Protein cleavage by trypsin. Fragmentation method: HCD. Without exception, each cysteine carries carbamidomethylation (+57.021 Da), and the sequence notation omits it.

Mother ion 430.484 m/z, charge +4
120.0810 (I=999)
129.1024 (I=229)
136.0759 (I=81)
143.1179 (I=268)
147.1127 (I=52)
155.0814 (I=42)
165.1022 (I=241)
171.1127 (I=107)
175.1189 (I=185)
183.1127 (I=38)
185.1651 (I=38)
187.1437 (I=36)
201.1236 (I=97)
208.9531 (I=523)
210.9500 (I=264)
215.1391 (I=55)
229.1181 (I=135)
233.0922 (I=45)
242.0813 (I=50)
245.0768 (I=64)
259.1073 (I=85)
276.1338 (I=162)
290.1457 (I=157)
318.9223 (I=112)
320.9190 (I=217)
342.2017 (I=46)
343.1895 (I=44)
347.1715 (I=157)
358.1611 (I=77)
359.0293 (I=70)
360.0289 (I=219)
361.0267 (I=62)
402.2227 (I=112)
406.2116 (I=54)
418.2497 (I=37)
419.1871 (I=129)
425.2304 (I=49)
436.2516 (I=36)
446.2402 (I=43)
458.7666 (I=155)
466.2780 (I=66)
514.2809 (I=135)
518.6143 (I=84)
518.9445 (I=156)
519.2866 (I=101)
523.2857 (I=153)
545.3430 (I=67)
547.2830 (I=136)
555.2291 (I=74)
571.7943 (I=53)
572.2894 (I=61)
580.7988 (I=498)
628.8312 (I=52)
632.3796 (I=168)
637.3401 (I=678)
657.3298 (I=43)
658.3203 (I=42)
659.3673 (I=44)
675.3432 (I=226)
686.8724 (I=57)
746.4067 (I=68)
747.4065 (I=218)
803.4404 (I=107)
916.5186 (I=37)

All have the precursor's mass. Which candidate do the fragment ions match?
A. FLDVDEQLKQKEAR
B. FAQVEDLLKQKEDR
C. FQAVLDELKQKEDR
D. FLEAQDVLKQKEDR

C fits best. Per candidate, the matched b and y ions number 1 for A, 14 for B, 17 for C and 9 for D.

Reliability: almost certain
Labelled peaks: 175.1189 is y1 | 290.1457 is y2 | 419.1871 is y3 | 547.2830 is y4 | 675.3432 is y5 | 803.4404 is y6 | 402.2227 is y6++ | 916.5186 is y7 | 458.7666 is y7++ | 523.2857 is y8++ | 580.7988 is y9++ | 637.3401 is y10++ | 425.2304 is y10+++ | 686.8724 is y11++ | 276.1338 is b2 | 347.1715 is b3 | 446.2402 is b4 | 658.3203 is y5-NH3 | 571.7943 is y9-H2O++ | 572.2894 is y9-NH3++ | 628.8312 is y10-NH3++ | 259.1073 is b2-NH3 | 657.3298 is b6-NH3 | 514.2809 is b9-NH3++ | 143.1179 is internal AV-CO | 171.1127 is internal AV | 201.1236 is internal LD-CO | 229.1181 is internal LD | 245.0768 is internal DE | 358.1611 is internal LDE | 120.0810 is F immonium